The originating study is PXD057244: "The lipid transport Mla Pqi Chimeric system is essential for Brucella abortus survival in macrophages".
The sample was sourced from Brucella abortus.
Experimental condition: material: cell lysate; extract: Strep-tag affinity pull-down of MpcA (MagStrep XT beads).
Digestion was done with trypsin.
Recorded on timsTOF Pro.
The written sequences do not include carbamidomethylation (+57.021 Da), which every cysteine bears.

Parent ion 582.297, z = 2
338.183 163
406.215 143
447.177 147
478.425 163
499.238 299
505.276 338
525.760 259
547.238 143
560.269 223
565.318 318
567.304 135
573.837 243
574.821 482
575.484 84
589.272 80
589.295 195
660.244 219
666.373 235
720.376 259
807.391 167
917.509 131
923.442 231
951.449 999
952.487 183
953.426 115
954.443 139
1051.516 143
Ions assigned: y3 at 406.215, y9++ at 525.760, y6 at 720.376, y8 at 951.449
Peptide candidates: {"LVACSQVMQK": 0.99}
Chemical formula: C48H86N14O15S2 | Calculated mass: 1162.5839 Da | Bonds covered: 4 of 9 | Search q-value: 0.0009 | Protein's organism: Brucella abortus